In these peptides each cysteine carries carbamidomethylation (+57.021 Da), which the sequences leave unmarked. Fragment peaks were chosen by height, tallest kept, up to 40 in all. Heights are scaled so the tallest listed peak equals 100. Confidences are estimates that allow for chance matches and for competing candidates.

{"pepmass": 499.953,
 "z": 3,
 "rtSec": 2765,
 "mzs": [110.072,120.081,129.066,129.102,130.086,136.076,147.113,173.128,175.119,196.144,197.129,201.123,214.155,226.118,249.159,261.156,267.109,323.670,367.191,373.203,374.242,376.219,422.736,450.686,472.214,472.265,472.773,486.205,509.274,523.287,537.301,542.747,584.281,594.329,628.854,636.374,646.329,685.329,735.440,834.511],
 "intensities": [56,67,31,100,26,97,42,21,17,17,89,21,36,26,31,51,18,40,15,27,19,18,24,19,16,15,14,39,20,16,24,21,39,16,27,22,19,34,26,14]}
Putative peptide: QIGVEHVVVYINK (confidence 99%)
Bond coverage: 8 of 12; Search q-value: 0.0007; From protein: Elongation factor Tu (TUFM, A0ABI7Z494); Organism: Felis catus; Neutral mass: 1496.837 Da; Order not shown by the fragments: Q1-I2, G3-H6
Identified fragments: 147.113 [y1], 261.156 [y2], 374.242 [y3], 537.301 [y4], 636.374 [y5], 735.440 [y6], 834.511 [y7], 628.854 [y11 2+], 129.102 [y1-H2O], 130.086 [y1-NH3], 509.274 [b5-H2O], 646.329 [b6-H2O], 323.670 [b6-H2O 2+], 373.203 [b7-H2O 2+], 422.736 [b8-H2O 2+], 214.155 [a2], 267.109 [internal-EH], 110.072 [immonium H], 136.076 [immonium Y]

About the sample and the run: Taxon: Felis catus. Conditions of this sample: strain: domestic short hair; material: kidney; health: AA amyloidosis with renal failure; setting: animal shelter. The proteins underwent trypsin digestion. For these measurements the instrument was Q Exactive and fragmentation was done by HCD.